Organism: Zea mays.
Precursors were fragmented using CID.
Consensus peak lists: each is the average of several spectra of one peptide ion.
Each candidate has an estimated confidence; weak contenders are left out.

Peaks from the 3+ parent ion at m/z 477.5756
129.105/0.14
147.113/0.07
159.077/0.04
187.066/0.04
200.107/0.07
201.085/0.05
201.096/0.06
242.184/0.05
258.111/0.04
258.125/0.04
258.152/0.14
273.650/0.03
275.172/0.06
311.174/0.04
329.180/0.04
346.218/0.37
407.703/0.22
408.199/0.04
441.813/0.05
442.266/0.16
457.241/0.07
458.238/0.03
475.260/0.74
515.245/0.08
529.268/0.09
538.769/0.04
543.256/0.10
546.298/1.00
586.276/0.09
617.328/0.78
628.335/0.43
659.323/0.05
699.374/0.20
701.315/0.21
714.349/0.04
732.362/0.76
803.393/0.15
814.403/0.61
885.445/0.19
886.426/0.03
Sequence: IKAEGEADAAEAQK (0.99)
Modified residues: none
Formula: C59H99N17O24
Monoisotopic mass: 1429.7049 Da
Cleavages seen: 11 of 13
Matched peaks: 147.113 -> y1 +K, 275.172 -> y2 +Q, 346.218 -> y3 +A, 475.260 -> y4 +E, 546.298 -> y5 +A, 273.650 -> y5++, 617.328 -> y6 +A, 732.362 -> y7 +D, 803.393 -> y8 +A, 659.323 -> y13++, 242.184 -> b2 +IK, 442.266 -> b4 +AE, 628.335 -> b6 +GE, 699.374 -> b7 +A, 814.403 -> b8 +D, 407.703 -> b8++, 885.445 -> b9 +A, 543.256 -> b11++ +AE, 129.105 -> y1-H2O, 258.152 -> y2-NH3, 329.180 -> y3-NH3, 457.241 -> y4-H2O, 458.238 -> y4-NH3, 529.268 -> y5-NH3, 714.349 -> y7-H2O, 586.276 -> y12-H2O++, 200.107 -> int. AQ, 201.085 -> int. AE, 258.111 -> int. AEG, 408.199 -> b8++ isotope